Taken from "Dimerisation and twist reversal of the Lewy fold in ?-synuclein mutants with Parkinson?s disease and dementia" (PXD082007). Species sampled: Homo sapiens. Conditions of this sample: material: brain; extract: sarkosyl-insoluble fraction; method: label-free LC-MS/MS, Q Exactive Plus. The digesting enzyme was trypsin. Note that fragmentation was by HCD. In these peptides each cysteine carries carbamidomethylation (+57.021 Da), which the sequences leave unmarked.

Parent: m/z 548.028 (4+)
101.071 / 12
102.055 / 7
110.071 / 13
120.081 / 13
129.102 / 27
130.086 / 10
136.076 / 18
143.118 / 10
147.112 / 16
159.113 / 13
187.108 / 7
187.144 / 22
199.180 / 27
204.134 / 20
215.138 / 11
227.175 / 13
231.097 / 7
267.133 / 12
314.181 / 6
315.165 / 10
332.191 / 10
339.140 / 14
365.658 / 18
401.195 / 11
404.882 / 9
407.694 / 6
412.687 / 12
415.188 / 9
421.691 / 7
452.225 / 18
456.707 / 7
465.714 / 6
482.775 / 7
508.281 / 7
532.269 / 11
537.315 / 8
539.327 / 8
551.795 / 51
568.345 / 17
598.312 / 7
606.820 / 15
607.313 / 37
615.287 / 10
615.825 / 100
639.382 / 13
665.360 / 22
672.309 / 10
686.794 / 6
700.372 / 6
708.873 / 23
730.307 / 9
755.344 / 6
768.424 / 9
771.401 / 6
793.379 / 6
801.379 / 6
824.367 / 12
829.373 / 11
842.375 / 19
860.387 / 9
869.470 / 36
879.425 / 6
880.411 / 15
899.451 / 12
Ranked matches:
1. NSHLYGTSVQSVREVAEQGK [high]
Chemical formula: C92H149N29O33 | Theoretical neutral mass: 2188.0873 Da | Intensity explained: 57% | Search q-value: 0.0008 | Species: Homo sapiens | Precursor neutral mass: 2188.083 Da
Assigned peaks: 147.112 is y1 | 204.134 is y2 | 332.191 is y3 | 532.269 is y5 | 508.281 is y9++ | 551.795 is y10++ | 615.825 is y11++ | 665.360 is y12++ | 708.873 is y13++ | 339.140 is b3 | 452.225 is b4 | 615.287 is b5 | 672.309 is b6 | 860.387 is b8 | 129.102 is y1-H2O | 130.086 is y1-NH3 | 187.108 is y2-NH3 | 314.181 is y3-H2O | 315.165 is y3-NH3 | 899.451 is y8-NH3 | 606.820 is y11-H2O++ | 607.313 is y11-NH3++ | 755.344 is b7-H2O | 842.375 is b8-H2O | 421.691 is b8-H2O++ | 101.071 is imm Q | 102.055 is imm E | 110.071 is imm H | 136.076 is imm Y